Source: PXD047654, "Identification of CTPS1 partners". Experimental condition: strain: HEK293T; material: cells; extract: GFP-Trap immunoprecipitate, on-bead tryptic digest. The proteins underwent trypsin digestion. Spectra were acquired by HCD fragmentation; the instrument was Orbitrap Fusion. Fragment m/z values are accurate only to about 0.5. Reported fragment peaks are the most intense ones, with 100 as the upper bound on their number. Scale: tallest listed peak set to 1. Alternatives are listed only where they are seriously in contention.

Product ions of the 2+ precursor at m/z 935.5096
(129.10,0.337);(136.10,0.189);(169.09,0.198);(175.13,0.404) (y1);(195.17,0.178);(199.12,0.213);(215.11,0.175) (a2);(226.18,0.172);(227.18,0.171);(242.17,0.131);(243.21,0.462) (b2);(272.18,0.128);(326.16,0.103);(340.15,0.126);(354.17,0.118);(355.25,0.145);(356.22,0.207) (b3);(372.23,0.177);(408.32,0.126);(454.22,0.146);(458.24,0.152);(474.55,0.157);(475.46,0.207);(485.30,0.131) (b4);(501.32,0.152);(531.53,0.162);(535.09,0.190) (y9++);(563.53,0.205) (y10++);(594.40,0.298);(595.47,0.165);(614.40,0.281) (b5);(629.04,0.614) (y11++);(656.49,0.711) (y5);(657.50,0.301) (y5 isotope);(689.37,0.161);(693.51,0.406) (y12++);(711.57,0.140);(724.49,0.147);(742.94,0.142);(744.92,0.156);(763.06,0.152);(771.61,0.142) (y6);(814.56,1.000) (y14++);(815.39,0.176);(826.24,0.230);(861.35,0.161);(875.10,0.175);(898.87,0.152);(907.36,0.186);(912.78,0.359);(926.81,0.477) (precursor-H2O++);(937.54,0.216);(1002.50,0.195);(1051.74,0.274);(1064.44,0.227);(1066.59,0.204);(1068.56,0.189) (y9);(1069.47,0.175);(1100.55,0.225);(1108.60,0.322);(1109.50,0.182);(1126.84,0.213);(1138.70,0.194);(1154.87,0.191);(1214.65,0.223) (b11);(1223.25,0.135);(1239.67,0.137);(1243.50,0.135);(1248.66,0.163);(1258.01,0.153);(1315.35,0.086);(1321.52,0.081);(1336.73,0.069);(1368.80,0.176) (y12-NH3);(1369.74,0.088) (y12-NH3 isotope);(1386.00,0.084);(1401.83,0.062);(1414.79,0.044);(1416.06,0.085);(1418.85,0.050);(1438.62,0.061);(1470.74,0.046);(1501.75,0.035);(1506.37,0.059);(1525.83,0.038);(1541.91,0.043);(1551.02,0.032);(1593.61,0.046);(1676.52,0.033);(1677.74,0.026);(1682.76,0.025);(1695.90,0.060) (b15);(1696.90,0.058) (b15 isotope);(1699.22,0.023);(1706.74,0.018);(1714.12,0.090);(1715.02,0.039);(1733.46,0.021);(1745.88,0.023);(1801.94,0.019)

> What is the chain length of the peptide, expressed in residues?
A total of 16 residues.

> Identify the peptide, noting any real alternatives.
IELEEMGPSLDLVLRR
Confidence in the match: high

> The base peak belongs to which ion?
Ion y14++ is the peak at m/z 814.56: the last 14 residues (LEEMGPSLDLVLRR), charge 2+.

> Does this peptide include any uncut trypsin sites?
1 missed, following R15.

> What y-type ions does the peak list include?
y1, y5, y6, y9, y10, y11, y12 and y14.

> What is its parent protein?
Ribosome production factor 2 homolog (RPF2, Q9H7B2), residues 212 to 227.